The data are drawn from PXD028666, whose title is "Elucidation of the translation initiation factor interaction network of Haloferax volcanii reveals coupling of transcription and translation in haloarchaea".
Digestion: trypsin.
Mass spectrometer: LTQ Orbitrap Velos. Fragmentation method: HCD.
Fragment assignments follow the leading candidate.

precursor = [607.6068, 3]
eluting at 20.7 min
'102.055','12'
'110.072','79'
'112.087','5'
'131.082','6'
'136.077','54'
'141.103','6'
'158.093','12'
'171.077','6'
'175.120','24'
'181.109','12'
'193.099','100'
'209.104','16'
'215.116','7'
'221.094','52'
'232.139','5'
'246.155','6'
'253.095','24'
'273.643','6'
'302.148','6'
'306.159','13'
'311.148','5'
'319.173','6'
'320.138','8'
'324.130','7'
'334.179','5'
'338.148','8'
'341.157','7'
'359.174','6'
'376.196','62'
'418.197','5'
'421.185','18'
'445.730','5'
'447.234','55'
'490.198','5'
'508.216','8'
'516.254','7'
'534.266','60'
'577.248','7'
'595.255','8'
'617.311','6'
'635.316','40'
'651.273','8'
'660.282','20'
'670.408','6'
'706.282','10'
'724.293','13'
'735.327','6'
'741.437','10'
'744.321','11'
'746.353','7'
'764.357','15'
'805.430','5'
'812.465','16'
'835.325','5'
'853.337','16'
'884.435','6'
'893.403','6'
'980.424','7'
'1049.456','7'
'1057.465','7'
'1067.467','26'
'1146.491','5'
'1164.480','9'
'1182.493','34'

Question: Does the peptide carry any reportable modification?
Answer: Nope.

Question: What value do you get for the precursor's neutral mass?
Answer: 1819.799 Da, i.e. (m/z − 1.00728) × 3.

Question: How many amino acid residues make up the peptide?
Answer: Number of residues: 18.

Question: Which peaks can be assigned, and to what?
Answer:
y_1 +R: 175.12
y_2 +G: 232.14
y_3 +S: 319.17
y_4 +G: 376.20
y_5 +A: 447.23
y_6 +S: 534.27
y_7 +T: 635.32
y_8 +E: 764.36
y_9 +E: 893.40
y_11 +SS: 1067.47
y_12 +D: 1182.49
y_13²⁺ +H: 660.28
y_15²⁺ +PA: 744.32
b_2 +GY: 221.09
b_3 +L: 334.18
b_10: 1057.47
y_1-NH3: 158.09
y_2-NH3: 215.12
y_3-NH3: 302.15
y_6-H2O: 516.25
y_8-H2O: 746.35
y_11-H2O: 1049.46
y_12-H2O: 1164.48
y_13-H2O²⁺: 651.27
y_15-H2O²⁺: 735.33
a_2: 193.10
int. AH-CO: 181.11
int. AH: 209.10
int. HD: 253.10
int. PAH: 306.16
int. AHD: 324.13
int. PAHD: 421.19
int. PAHDS: 508.22
int. PAHDSS: 595.26
imm(E): 102.06
imm(H): 110.07
imm(R-NH3): 112.09
imm(Y): 136.08

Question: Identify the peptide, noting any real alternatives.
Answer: GYLPAHDSSEETSAGSGR
Posterior probability: 99%
Next best: none in contention

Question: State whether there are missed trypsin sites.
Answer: It has none.